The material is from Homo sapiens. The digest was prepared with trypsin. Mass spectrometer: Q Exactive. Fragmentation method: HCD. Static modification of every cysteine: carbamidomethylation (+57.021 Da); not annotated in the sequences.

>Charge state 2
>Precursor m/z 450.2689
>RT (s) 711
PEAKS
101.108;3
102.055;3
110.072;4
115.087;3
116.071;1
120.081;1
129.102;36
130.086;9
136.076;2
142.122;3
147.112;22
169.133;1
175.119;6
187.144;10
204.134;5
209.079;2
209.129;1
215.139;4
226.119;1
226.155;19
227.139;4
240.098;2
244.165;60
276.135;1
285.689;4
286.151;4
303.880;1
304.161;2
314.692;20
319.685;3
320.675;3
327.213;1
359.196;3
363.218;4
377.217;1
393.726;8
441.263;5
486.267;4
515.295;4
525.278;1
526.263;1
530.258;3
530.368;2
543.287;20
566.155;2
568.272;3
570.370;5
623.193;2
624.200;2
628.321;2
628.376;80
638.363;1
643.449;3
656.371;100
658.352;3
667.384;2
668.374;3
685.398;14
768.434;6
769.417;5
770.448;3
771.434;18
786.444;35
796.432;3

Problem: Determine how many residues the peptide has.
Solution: Length: 8 residues.

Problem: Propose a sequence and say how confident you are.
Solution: LTDRGLPK (confidence 99%)

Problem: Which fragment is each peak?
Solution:
656.371  b6
628.376  a6
244.165  y2
129.102  y1-H2O
786.444  y7
147.112  y1
543.287  b5
226.155  y2-H2O
685.398  y6
187.144  a2
130.086  y1-NH3
393.726  y7²⁺
768.434  y7-H2O
570.370  y5
769.417  y7-NH3
441.263  p-H2O²⁺
486.267  b4
215.139  b2
515.295  a5
285.689  y5²⁺
227.139  y2-NH3
101.108  immonium K
319.685  b6-H2O²⁺
668.374  y6-NH3
667.384  y6-H2O
327.213  internal RGL
377.217  b7²⁺
638.363  b6-H2O
526.263  b5-NH3
525.278  b5-H2O

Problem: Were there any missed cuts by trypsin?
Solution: Yes; the enzyme missed 1, after R4.